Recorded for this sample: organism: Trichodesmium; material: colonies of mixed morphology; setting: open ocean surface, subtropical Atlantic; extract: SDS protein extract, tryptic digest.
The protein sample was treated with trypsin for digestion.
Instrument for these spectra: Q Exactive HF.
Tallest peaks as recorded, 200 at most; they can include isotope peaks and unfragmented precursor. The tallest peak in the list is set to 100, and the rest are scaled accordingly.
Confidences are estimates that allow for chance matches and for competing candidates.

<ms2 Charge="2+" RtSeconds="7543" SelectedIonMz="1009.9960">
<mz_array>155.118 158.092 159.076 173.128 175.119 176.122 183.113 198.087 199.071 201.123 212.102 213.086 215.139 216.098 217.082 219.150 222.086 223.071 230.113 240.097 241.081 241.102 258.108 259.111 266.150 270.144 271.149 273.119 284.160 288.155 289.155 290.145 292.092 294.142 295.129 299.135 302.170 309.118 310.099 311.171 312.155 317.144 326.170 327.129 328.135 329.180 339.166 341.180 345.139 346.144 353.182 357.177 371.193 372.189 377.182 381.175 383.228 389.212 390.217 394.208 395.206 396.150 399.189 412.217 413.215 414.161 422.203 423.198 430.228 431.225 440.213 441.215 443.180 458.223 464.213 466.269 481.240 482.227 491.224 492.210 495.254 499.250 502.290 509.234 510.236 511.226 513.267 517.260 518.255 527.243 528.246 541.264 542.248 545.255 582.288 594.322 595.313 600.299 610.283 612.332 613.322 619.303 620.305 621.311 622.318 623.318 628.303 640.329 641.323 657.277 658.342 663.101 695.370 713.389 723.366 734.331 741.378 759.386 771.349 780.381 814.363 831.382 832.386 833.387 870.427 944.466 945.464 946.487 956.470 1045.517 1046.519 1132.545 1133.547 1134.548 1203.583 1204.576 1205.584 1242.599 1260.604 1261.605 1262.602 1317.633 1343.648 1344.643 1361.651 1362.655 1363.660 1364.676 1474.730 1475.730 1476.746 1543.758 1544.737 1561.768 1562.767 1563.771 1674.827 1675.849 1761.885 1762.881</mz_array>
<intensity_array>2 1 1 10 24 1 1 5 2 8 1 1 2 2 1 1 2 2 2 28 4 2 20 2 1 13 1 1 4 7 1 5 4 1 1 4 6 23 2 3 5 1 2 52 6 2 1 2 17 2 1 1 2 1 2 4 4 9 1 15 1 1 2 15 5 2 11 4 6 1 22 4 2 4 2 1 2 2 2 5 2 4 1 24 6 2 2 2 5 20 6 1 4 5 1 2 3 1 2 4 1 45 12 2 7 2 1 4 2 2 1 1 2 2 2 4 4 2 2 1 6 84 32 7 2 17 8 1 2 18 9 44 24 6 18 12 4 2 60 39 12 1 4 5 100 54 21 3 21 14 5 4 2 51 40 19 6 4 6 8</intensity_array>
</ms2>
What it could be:
1) EQSISITGASTLPDTEVDR (very strong, 99%)
PTMs: none; Formula: C83H139N23O35; Error: -1.5 ppm; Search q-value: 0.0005; Order not fixed by the main ion series: E1-Q2
Ion assignments: 1361.651 y13, 831.382 y7, 1260.604 y12, 1362.655 y13 isotope, 327.129 b3-H2O, 1561.768 y15, 619.303 y5, 1132.545 y10, 1562.767 y15 isotope, 1261.605 y12 isotope, 832.386 y7 isotope, 240.097 b2-H2O, 1133.547 y10 isotope, 175.119 y1, 440.213 b4-H2O, 1474.730 y14, 1363.660 y13 2nd isotope, 258.108 b2, 527.243 b5-H2O, 1563.771 y15 2nd isotope, 1203.583 y11, 1045.517 y9, 944.466 y8, 345.139 b3, 1475.730 y14 isotope, 270.144 internal-SIS-H2O, 620.305 y5 isotope, 1262.602 y12 2nd isotope, 1204.576 y11 isotope, 173.128 internal-SI-CO, 1046.519 y9 isotope, 389.212 y3, 201.123 internal-SI, 945.464 y8 isotope, 1762.881 y17 isotope, 833.387 y7 2nd isotope, 288.155 internal-SIS, 328.135 b3-H2O isotope, 1134.548 y10 2nd isotope, 814.363 y7-NH3, 528.246 b5-H2O isotope, 430.228 a4, 302.170 internal-SIT, 1761.885 y17, 290.145 y2, 518.255 y4, 1344.643 y13-H2O isotope, 545.255 b5, 198.087 internal-QS-H2O, 1343.648 y13-H2O, 741.378 b7-H2O, 441.215 b4-H2O isotope, 1543.758 y15-H2O, 458.223 b4, 1205.584 y11 2nd isotope, 284.160 internal-SIT-H2O, 640.329 b6-H2O, 241.081 b2-NH3, 734.331 y6, 542.248 internal-PDTEV, 311.171 internal-QSI-H2O, 1544.737 y15-NH3, 1242.599 y12-H2O, 329.180 internal-QSI, 759.386 b7, 230.113 a2, 259.111 b2 isotope, 517.260 a5, 326.170 internal-LPD, 241.102 b2-H2O isotope, 956.470 b10-H2O, 199.071 internal-DT-H2O, 346.144 b3 isotope, 621.311 y5 2nd isotope, 215.139 internal-IT, 216.098 internal-QS, 183.113 internal-SI-H2O, 317.144 a3, 658.342 b6, 273.119 y2-NH3, 390.217 y3 isotope, 289.155 internal-SIS isotope, 372.189 y3-NH3, 271.149 internal-SIS-H2O isotope, 213.086 internal-PD, 217.082 internal-DT, 158.092 y1-NH3, 159.076 internal-TG, 176.122 y1 isotope